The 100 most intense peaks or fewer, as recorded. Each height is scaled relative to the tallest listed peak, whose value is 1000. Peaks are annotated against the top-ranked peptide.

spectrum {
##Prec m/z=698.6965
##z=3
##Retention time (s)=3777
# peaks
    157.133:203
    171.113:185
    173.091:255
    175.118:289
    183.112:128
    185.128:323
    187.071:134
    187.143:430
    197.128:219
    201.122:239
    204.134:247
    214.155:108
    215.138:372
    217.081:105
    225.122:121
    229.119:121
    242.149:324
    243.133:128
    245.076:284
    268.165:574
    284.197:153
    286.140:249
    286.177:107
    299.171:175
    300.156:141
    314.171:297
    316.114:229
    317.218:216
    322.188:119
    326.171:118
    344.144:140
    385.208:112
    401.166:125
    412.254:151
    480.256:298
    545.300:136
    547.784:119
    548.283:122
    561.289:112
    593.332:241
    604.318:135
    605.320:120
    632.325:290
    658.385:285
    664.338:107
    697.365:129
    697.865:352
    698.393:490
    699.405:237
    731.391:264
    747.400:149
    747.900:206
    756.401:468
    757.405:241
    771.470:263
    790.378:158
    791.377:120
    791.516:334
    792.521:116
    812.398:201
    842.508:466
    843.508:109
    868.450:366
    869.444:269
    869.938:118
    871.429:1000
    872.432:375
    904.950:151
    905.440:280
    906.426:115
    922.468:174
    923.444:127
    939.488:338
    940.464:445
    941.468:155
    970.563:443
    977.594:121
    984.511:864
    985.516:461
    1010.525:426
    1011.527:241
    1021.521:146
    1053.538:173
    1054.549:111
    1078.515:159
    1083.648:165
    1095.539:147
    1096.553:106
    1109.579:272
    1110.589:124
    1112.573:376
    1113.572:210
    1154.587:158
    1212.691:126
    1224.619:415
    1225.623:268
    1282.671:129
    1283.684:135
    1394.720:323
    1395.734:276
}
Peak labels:
ion	m/z
y2	204.134
y3	317.218
y5	561.289
y6	632.325
y7	731.391
y8	868.450
y9	939.488
y10	1010.525
y12	1224.619
y14	1394.720
y15++	747.400
y18++	904.950
b2	173.091
b3	286.177
y9-NH3	922.468
b3-H2O	268.165
int. VAA	242.149
int. EVG	286.140
int. LAD	300.156
int. ADE	316.114
int. DEV	344.144
int. VGID	385.208
int. DEVG	401.166
y15++ M+1	747.900
y10 M+1	1011.527
y12 M+1	1225.623
y14 M+1	1395.734
Matches:
* ATLADEVGIDVAAHVAEDLGK: 99%
PTMs: none; Molecular formula: C90H148N24O33; Precursor mass error: +1.7 ppm; Intensity explained: 28%; Bond coverage: 13 of 20; Neutral mass: 2093.068 Da; Residues whose order the peaks leave open: A1-T2, A4-E6, G8-I9, D10-V11, E17-D18, G20-K21

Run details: The digesting enzyme was trypsin. Analysis was carried out on Orbitrap Fusion Lumos.